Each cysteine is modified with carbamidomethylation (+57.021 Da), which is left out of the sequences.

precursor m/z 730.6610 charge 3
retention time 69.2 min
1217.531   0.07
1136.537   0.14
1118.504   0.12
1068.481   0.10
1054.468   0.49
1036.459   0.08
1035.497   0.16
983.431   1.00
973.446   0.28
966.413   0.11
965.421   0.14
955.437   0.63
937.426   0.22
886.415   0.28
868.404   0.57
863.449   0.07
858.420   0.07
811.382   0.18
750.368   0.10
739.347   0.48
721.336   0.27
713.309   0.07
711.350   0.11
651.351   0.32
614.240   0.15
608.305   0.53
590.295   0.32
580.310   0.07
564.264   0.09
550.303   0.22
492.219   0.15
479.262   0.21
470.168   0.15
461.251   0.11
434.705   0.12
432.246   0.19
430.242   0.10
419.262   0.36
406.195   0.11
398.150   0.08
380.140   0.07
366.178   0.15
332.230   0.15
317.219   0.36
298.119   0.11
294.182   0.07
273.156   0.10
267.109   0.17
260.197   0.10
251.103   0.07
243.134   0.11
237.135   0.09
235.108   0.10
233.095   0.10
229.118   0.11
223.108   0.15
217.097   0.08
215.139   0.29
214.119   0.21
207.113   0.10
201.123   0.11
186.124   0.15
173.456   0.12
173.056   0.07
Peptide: EIVHEMFSYADGCTMSGKK (0.99)
Formula: C93H144N24O31S3 | Calculated monoisotopic mass: 2188.9591 Da | Precursor mass error: +0.9 ppm | Explained intensity: 78% | Cleavages seen: 14 of 18 | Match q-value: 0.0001 | Source protein: Tyrosine phenol-lyase (tpl, Q8RHM6) | Protein positions: 242-260 | Taxon: Fusobacterium nucleatum | Neutral mass: 2188.961 Da
Peak assignments:
internal DG 173.06
internal GK 186.12
internal FS-CO 207.11
a2 215.14
internal FS-H2O 217.10
internal SY-CO 223.11
internal TM 233.10
internal FS 235.11
internal VH 237.14
b2 243.13
internal SY 251.10
internal HE 267.11
internal SGK 273.16
y3 332.23
internal VHE 366.18
internal HEM-H2O 380.14
internal HEM 398.15
y7(2+) 406.20
y4 419.26
y8(2+) 434.71
b4-H2O 461.25
b4 479.26
y9(2+) 492.22
y5 550.30
a5 580.31
b5-H2O 590.30
b5 608.31
y6 651.35
a6 711.35
b6-H2O 721.34
b6 739.35
y7 811.38
a7 858.42
y8 868.40
b7 886.42
b8-H2O 955.44
y9-H2O 965.42
y9-NH3 966.41
b8 973.45
y9 983.43
y10-H2O 1036.46
y10 1054.47
b9-H2O 1118.50
y11 1217.53

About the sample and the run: Species: Fusobacterium nucleatum subsp. nucleatum ATCC 23726. Gel band excision with in-gel trypsin digestion, or reduction/alkylation, acetone precipitation, Lys-C/trypsin digestion of total protein; nanoLC-MS/MS on Orbitrap Fusion ETD with EASY-nLC 1000; MaxQuant label-free quantification. The sample: strain: ATCC 23726; material: cells; genome: NZ_CP028109.1. Digestion protease: trypsin. Tandem mass spectra were obtained on Orbitrap Fusion by means of HCD fragmentation.